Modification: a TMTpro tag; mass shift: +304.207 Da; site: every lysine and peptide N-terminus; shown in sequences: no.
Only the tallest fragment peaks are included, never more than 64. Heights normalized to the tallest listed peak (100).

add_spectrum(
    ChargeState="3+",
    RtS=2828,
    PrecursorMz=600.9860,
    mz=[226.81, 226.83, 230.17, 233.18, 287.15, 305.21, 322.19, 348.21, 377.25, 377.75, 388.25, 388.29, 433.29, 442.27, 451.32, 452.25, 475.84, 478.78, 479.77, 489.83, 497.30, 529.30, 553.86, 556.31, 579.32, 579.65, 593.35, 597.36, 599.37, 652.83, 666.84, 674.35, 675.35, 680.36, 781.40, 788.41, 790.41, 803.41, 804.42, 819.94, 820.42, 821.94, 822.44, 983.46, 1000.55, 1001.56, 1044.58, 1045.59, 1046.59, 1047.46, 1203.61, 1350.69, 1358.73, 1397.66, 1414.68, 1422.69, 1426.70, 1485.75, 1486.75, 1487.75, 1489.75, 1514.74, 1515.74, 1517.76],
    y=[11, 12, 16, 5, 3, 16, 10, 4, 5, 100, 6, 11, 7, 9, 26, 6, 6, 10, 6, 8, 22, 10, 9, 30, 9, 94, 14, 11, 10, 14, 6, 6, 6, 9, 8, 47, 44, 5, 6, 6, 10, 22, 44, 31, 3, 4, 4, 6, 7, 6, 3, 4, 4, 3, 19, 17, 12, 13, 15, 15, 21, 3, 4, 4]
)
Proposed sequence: M[Oxidation]YETSDFRK 99%
PTMs: oxidation on M1 | Error: -0.6 ppm | Share of listed intensity explained: 36% | Bond coverage: 5 of 8 | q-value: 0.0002 | Protein: Elongation factor P (efp, Q6MKB4) | Species: Bdellovibrio bacteriovorus | Observed mass: 1799.936 Da
Peak identities: y1 451.32, y3²⁺ 377.75, y5²⁺ 478.78, y6²⁺ 529.30, y8²⁺ 675.35, b1 452.25, b6 1047.46, y8-NH3²⁺ 666.84, b3-CH4SO 680.36, b4-CH4SO 781.40, b6-CH4SO 983.46, precursor-CH4SO³⁺ 579.65, whole tag 305.21

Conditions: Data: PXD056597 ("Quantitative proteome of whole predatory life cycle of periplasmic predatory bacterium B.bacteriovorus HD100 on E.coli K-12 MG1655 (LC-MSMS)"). Sample species: Bdellovibrio bacteriovorus HD100. Sample conditions: strain: HD100 and K-12 MG1655; material: cell pellet; genotype: wild type; medium: Ca/HEPES buffer. The digesting enzyme was trypsin. Mass spectrometer: Orbitrap Fusion Lumos.